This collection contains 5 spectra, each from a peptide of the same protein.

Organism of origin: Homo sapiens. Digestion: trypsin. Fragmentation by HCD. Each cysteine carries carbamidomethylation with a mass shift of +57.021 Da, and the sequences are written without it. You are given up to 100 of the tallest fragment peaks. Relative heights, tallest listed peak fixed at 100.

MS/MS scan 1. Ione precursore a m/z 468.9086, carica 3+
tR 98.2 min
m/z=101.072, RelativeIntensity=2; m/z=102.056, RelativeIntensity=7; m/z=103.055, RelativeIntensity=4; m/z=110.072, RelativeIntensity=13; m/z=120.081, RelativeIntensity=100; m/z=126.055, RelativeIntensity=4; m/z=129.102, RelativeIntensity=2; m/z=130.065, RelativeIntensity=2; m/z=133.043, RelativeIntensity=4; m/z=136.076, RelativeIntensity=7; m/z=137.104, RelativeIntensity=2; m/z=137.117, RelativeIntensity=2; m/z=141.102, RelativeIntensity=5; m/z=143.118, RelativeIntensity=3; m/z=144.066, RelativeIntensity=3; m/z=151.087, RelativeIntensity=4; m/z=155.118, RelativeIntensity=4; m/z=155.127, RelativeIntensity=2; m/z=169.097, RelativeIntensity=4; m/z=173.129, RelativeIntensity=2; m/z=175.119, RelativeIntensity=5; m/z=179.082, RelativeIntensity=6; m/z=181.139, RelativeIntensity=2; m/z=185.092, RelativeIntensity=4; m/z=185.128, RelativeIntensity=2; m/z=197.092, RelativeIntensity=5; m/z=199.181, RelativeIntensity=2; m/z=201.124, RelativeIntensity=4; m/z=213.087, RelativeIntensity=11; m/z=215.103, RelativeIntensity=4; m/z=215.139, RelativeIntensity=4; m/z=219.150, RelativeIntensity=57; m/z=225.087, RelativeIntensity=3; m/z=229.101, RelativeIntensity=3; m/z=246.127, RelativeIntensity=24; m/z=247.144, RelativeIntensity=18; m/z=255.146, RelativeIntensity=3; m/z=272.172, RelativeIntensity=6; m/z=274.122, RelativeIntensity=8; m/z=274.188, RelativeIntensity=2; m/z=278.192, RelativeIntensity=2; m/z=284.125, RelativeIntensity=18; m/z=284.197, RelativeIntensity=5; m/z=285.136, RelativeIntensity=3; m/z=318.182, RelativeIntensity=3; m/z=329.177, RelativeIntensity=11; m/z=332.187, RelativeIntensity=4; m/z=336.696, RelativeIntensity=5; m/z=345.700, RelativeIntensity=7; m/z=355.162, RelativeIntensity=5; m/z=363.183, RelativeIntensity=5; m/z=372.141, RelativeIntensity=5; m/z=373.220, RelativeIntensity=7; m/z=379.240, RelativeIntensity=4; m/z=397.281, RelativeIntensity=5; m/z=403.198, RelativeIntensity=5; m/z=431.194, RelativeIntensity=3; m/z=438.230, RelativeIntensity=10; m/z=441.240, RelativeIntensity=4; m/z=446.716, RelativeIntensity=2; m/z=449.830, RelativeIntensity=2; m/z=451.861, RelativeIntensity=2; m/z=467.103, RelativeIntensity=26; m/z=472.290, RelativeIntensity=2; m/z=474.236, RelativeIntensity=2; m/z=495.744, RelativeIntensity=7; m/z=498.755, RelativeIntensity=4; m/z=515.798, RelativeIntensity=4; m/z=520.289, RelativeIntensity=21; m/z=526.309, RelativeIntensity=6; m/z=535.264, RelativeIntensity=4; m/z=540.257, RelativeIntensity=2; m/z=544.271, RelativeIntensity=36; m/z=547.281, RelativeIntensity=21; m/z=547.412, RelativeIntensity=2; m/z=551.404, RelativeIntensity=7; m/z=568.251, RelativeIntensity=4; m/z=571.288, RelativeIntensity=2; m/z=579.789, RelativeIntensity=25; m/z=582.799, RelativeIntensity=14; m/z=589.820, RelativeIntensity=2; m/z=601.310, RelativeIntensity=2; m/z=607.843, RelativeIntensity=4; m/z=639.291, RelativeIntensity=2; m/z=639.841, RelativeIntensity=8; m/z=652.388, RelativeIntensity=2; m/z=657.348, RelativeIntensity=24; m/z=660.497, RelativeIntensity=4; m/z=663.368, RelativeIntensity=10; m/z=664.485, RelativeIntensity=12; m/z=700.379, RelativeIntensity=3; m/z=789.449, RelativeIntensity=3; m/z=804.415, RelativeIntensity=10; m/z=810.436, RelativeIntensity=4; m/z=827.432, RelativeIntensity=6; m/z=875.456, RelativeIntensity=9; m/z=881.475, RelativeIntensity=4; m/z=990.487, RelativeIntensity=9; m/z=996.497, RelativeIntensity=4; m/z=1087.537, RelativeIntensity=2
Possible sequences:
- FVAPDAFHFTPR [0.99]
Explained peaks: y1 (175.119); y2 (272.172); y3 (373.220); y4 (520.289); y5 (657.348); y5++ (329.177); y6 (804.415); y7 (875.456); y7++ (438.230); y8 (990.487); y8++ (495.744); y9 (1087.537); y9++ (544.271); y9+++ (363.183); y10++ (579.789); b2 (247.144); b3 (318.182); y2-NH3 (255.146); y9-H2O++ (535.264); a2 (219.150); int(AP-CO) (141.102); int(AP) (169.097); int(PD-CO) (185.092); int(PD) (213.087); int(APD) (284.125); int(FH) (285.136); int(APDA) (355.162); int(PDAF) (431.194); int(PDAFH) (568.251); immonium H (110.072); immonium F (120.081)

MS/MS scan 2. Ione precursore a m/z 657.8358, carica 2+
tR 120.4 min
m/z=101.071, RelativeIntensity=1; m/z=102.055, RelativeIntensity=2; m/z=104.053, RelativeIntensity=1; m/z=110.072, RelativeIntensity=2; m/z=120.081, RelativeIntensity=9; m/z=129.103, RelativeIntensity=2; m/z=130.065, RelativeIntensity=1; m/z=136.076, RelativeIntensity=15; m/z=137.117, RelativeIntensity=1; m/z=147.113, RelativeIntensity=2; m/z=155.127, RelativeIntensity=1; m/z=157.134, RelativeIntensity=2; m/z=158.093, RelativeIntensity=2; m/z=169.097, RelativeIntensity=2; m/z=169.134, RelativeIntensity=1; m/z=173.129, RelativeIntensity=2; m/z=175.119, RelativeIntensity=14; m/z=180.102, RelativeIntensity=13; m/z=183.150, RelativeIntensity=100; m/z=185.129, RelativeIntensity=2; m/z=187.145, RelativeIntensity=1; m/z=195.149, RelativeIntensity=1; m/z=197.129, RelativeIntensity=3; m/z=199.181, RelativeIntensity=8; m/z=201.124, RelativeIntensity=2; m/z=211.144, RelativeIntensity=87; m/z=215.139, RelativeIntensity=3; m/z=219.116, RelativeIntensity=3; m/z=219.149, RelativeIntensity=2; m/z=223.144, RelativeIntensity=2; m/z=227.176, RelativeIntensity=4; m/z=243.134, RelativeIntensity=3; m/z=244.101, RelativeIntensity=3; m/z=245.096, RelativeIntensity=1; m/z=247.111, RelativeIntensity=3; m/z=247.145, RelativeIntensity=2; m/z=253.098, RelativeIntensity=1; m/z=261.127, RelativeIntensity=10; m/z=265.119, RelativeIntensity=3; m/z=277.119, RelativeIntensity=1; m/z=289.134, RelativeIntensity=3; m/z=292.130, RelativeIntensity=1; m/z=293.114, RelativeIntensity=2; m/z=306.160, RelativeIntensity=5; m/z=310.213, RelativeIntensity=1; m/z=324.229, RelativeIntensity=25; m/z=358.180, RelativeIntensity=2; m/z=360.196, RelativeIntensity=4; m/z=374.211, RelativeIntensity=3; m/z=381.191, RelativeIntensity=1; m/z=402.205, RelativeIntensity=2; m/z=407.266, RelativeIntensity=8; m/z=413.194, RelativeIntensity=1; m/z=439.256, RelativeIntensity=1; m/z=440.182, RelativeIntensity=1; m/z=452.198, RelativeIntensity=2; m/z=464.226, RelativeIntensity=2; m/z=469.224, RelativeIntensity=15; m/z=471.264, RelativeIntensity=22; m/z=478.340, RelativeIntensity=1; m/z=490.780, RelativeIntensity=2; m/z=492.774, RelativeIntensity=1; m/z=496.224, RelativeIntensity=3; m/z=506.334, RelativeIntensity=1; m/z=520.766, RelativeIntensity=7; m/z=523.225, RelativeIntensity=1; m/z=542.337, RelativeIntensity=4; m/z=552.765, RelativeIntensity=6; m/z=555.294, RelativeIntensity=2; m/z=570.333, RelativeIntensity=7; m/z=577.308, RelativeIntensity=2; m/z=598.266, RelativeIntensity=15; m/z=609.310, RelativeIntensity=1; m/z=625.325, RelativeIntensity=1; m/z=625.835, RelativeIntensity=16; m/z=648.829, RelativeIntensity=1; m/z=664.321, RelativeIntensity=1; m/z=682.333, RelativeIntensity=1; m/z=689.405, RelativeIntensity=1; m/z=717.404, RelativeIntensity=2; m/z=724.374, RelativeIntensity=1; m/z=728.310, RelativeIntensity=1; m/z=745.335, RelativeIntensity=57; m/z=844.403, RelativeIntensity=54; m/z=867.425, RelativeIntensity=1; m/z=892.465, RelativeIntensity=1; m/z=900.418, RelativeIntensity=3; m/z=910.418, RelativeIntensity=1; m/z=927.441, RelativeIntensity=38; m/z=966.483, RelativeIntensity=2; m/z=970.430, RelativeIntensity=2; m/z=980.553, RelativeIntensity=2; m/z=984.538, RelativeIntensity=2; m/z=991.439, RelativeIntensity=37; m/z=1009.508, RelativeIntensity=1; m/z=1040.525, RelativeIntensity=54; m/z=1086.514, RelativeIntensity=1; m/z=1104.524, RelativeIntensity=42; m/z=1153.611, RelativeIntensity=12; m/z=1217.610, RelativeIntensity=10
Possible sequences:
- PLLM[Oxidation]VFEYMR [0.99]
Explained peaks: y1 (175.119); y2 (306.160); y3 (469.224); y4 (598.266); y5 (745.335); y6 (844.403); y7 (991.439); y7++ (496.224); y8 (1104.524); y8++ (552.765); y9 (1217.610); y9++ (609.310); b2 (211.144); b3 (324.229); b4 (471.264); b5 (570.333); b6 (717.404); b8 (1009.508); y1-NH3 (158.093); y2-NH3 (289.134); y3-NH3 (452.198); y5-NH3 (728.310); y7-CH4SO (927.441); y7-CH4SO++ (464.226); y8-CH4SO (1040.525); y8-H2O (1086.514); y8-CH4SO++ (520.766); y9-CH4SO (1153.611); y9-CH4SO++ (577.308); b4-CH4SO (407.266); b5-CH4SO (506.334); a2 (183.150); a5 (542.337); a6 (689.405); p-CH4SO++ (625.835); p-H2O++ (648.829); int(LL-CO) (199.181); int(M[Oxidation]V-CO) (219.116); int(VF-CO) (219.149); int(LL) (227.176); int(M[Oxidation]V) (247.111); int(VF) (247.145); int(LM[Oxidation]) (261.127); int(EY-CO) (265.119); int(FE) (277.119); int(EY) (293.114); int(LM[Oxidation]V) (360.196); int(LLM[Oxidation]) (374.211); int(FEY) (440.182); int(M[Oxidation]VFE) (523.225); immonium E (102.055); immonium M (104.053); immonium F (120.081); immonium Y (136.076)

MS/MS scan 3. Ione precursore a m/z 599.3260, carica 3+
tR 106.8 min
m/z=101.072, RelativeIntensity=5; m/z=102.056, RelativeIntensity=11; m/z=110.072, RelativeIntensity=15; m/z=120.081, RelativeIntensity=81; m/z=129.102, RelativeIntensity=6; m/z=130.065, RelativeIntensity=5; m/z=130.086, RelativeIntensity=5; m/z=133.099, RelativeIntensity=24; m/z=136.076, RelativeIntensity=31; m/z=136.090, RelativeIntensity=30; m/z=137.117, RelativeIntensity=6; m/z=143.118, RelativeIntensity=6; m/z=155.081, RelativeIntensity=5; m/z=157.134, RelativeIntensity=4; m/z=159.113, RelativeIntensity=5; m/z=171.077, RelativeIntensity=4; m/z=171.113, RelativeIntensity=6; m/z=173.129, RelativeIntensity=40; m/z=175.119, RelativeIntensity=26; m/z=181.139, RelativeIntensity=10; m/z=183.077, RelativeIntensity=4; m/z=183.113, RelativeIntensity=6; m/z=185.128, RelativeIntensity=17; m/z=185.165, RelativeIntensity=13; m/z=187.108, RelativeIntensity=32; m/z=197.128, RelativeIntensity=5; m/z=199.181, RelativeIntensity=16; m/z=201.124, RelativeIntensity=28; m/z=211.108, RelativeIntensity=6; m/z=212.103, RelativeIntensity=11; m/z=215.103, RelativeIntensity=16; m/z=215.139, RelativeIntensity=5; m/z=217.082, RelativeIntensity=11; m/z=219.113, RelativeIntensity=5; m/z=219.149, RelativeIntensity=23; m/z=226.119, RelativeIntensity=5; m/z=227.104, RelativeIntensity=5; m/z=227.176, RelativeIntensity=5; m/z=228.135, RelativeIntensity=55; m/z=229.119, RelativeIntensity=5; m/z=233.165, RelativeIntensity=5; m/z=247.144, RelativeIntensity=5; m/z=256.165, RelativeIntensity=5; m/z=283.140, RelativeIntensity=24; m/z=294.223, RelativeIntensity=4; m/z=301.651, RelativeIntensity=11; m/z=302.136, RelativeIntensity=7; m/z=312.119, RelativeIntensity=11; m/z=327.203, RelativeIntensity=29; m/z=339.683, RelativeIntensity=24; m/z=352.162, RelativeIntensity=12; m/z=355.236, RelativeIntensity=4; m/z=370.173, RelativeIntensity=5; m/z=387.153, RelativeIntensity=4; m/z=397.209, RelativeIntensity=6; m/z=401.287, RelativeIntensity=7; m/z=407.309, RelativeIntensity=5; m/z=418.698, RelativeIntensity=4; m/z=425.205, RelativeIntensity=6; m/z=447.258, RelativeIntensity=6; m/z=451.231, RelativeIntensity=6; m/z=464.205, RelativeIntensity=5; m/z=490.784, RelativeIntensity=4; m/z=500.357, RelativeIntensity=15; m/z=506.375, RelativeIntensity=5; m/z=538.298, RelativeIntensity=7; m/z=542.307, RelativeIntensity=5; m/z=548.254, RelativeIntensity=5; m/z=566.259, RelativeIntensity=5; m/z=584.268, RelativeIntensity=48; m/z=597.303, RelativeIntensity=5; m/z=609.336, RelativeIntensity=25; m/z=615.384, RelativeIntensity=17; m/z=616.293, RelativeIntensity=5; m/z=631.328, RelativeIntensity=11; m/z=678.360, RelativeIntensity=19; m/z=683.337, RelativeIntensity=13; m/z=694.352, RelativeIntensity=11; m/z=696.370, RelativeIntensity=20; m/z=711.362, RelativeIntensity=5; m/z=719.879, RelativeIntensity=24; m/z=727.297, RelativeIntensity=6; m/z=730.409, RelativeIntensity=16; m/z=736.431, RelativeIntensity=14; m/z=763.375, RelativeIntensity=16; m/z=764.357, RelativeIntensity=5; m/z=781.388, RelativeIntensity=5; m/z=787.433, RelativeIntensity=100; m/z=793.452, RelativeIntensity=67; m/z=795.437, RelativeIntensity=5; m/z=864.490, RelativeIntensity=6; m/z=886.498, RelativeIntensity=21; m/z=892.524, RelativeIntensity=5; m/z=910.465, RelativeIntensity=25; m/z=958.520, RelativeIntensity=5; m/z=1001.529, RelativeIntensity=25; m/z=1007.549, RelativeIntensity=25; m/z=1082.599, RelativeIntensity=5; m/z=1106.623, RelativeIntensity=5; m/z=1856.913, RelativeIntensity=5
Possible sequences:
- VQVPNASVDVGDDVLLR [0.99]
Explained peaks: y1 (175.119); y3 (401.287); y4 (500.357); y5 (615.384); y6 (730.409); y7 (787.433); y8 (886.498); y9 (1001.529); b2 (228.135); b3 (327.203); b5 (538.298); b6 (609.336); b7 (696.370); b8 (795.437); b9 (910.465); y2-NH3++ (136.090); b2-NH3 (211.108); b7-H2O (678.360); int(PNA) (283.140); int(SVD) (302.136); int(PNAS) (370.173); int(DVGD) (387.153); int(PNASVD) (584.268); immonium Q (101.072)

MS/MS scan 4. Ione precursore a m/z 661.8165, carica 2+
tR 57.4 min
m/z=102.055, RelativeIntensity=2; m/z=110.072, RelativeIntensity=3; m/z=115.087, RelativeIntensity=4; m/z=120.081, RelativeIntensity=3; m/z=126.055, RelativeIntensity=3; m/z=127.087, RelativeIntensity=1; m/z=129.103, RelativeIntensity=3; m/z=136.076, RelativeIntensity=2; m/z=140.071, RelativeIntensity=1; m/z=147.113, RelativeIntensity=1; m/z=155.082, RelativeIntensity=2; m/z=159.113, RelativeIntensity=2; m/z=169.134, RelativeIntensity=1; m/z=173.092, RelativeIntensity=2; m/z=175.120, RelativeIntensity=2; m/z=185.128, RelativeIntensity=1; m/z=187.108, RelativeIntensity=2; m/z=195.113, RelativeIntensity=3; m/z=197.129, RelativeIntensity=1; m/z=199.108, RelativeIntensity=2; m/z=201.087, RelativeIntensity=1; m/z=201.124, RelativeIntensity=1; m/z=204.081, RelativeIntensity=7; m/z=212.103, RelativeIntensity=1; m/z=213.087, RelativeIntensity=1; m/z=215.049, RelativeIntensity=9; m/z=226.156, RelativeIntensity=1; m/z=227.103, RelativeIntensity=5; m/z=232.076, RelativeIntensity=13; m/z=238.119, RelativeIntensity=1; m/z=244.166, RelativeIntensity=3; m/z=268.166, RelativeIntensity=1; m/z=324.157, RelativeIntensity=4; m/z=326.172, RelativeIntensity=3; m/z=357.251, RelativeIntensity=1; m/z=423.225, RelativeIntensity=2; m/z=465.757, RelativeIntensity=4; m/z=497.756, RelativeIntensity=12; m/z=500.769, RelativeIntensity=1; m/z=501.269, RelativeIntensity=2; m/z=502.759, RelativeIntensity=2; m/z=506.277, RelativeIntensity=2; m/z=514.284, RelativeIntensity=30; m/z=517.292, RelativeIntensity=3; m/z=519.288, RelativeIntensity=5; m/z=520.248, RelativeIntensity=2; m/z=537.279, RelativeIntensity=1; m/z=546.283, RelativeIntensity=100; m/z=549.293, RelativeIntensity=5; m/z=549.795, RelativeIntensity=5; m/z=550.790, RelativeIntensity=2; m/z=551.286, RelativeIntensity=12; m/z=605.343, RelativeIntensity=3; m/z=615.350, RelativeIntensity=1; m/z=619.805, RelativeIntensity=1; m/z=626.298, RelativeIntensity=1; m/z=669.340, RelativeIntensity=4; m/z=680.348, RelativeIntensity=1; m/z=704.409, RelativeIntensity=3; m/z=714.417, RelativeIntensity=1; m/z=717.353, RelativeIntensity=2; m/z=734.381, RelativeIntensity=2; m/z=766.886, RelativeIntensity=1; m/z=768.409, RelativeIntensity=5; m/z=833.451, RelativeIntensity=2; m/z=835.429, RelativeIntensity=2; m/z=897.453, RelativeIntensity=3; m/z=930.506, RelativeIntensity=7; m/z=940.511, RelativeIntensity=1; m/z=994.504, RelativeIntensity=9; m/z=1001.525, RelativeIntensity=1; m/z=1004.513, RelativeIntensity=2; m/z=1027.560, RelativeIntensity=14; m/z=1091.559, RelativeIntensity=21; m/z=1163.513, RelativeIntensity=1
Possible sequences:
- ACPPEVYAIM[Oxidation]R [0.99]
Explained peaks: y1 (175.120); y4 (506.277); y5 (669.340); y6 (768.409); y7 (897.453); y8 (994.504); y8++ (497.756); y9 (1091.559); y9++ (546.283); y10++ (626.298); b2 (232.076); y5-CH4SO (605.343); y6-CH4SO (704.409); y7-CH4SO (833.451); y8-CH4SO (930.506); y8-CH4SO++ (465.757); y9-CH4SO (1027.560); y9-CH4SO++ (514.284); y9-H2O++ (537.279); a2 (204.081); int(AI) (185.128); int(PP) (195.113); int(PE-CO) (199.108); int(PE) (227.103); int(PPE) (324.157); int(PEV) (326.172); int(PPEV) (423.225); immonium E (102.055); immonium Y (136.076)

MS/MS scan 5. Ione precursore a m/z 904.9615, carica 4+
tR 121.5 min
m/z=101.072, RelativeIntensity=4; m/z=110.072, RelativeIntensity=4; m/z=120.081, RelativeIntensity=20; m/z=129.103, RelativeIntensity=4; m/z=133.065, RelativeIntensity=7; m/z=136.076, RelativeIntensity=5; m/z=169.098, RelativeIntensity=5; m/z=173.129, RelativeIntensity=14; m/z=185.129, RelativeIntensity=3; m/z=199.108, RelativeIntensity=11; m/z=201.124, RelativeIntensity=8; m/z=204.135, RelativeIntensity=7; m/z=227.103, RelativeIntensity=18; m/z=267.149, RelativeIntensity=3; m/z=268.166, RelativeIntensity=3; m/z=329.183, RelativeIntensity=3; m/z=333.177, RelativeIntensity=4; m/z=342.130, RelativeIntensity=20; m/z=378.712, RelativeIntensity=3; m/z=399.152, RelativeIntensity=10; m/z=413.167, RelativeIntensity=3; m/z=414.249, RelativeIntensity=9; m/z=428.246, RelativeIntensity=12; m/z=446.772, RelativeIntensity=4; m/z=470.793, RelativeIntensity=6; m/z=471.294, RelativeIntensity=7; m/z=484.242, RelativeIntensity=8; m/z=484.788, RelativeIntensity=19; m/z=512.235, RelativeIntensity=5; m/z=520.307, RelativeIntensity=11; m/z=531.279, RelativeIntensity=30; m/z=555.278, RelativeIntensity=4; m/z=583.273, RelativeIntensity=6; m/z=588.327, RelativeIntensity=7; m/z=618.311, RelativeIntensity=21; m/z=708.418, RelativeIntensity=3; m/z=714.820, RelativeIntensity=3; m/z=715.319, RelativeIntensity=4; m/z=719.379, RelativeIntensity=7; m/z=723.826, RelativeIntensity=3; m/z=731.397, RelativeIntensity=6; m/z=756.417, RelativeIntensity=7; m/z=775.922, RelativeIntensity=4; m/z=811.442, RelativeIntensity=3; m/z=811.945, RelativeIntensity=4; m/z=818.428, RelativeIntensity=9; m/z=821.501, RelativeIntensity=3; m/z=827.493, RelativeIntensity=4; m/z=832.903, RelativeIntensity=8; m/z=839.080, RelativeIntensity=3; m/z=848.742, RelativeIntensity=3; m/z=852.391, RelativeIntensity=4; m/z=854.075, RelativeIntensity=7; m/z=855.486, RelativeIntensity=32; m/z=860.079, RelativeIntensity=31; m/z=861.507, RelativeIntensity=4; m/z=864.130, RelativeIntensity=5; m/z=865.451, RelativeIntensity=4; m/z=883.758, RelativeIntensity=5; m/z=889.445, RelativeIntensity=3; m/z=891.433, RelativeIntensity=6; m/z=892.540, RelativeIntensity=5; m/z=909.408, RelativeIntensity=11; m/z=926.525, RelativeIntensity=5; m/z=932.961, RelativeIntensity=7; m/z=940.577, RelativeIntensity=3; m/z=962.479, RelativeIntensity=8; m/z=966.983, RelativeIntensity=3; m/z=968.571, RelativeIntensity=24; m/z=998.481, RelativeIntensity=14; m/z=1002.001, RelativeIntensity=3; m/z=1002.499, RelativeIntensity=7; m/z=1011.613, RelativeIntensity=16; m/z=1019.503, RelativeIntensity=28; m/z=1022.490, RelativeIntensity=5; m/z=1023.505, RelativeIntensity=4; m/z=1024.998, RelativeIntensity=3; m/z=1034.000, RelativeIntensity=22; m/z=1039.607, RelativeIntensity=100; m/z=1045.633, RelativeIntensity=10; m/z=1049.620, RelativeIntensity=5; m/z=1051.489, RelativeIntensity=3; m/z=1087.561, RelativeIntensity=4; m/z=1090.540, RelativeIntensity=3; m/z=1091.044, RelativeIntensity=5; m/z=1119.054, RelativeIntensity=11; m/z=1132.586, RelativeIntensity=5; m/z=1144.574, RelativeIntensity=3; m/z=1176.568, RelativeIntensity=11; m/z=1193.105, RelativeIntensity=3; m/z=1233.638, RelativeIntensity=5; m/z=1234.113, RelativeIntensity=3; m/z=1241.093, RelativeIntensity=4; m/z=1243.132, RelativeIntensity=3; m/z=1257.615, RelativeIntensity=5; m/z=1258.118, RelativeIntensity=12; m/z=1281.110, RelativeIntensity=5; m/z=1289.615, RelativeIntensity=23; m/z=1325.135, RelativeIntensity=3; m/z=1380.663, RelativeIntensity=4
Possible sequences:
- FGINRPAVLAPEDGLAMSLHFM[Oxidation]TLGGSSLSPTEGK [0.99]
Explained peaks: y2 (204.135); y3 (333.177); y5 (531.279); y6 (618.311); y7 (731.397); y8 (818.428); y10 (962.479); y11 (1019.503); y12 (1132.586); y13 (1233.638); y14 (1380.663); y16++ (832.903); y17++ (889.445); y18++ (932.961); y19++ (998.481); y20++ (1034.000); y21++ (1090.540); y22++ (1119.054); y23++ (1176.568); y24++ (1241.093); y25++ (1289.615); y25+++ (860.079); y26++ (1325.135); y26+++ (883.758); b5 (588.327); b7 (756.417); b7++ (378.712); b8 (855.486); b8++ (428.246); b9 (968.571); b9++ (484.788); b10 (1039.607); b10++ (520.307); b14++ (719.379); b15++ (775.922); b16++ (811.442); b23++ (1243.132); y1-H2O (129.103); y20-CH4SO++ (1002.001); y20-H2O++ (1024.998); y23-CH4SO++ (1144.574); y25-CH4SO++ (1257.615); y25-NH3++ (1281.110); b23-H2O++ (1234.113); a8 (827.493); a9 (940.577); a10 (1011.613); int(PA) (169.098); int(SL-CO) (173.129); int(LA) (185.129); int(PT) (199.108); int(SL) (201.124); int(PE) (227.103); int(PAV) (268.166); int(TLGG) (329.183); int(PED) (342.130); int(PEDG) (399.152); int(APED) (413.167); int(PEDGL) (512.235); int(PEDGLA) (583.273); immonium H (110.072); immonium F (120.081); b16++ isotope (811.945); y20-CH4SO++ isotope (1002.499); y21++ isotope (1091.044); y25-CH4SO++ isotope (1258.118)

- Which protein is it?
  High affinity nerve growth factor receptor (NTRK1, P04629).

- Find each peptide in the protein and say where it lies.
  FVAPDAFHFTPR (105-116), VQVPNASVDVGDDVLLR (198-214), FGINRPAVLAPEDGLAMSLHFMTLGGSSLSPTEGK (448-482), PLLMVFEYMR (584-593), ACPPEVYAIMR (751-761).

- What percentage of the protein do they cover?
  85 of 796 amino acid residues (11%).